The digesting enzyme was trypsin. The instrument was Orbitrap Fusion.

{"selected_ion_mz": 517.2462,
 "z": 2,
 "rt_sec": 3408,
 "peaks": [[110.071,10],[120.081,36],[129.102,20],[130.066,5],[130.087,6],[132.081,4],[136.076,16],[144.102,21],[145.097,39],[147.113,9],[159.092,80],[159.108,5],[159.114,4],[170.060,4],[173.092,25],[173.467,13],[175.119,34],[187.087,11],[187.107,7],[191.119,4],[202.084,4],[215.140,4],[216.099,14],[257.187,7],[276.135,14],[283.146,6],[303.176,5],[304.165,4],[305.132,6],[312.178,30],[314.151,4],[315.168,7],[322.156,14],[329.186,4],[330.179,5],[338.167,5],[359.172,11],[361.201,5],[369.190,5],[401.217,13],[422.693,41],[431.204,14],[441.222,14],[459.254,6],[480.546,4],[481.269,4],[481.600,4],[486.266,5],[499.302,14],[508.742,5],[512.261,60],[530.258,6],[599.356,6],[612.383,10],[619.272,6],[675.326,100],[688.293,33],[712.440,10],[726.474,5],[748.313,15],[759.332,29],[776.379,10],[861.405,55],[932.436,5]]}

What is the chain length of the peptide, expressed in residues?
8 residues.

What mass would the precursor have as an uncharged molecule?
1032.478 Da, obtained as 2 × (m/z − 1.00728).

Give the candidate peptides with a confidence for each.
{"TAWYAEHR": "99%"}

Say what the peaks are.
110.071 H immonium
136.076 Y immonium
145.097 a2
159.092 W immonium
173.092 b2
175.119 y1
312.178 y2
338.167 y5^2+
359.172 b3
422.693 y6-17^2+
431.204 y6^2+
441.222 y3
508.742 parent-17^2+
512.261 y4
675.326 y5
861.405 y6
932.436 y7

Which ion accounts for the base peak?
What appears at m/z 675.326 is y5, namely the last 5 residues (YAEHR), charge 1+.

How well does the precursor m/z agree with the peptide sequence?
Computed m/z 517.2461, giving +0.1 ppm error.

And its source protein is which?
Merlin (NF2, P35240), residues 189 to 196.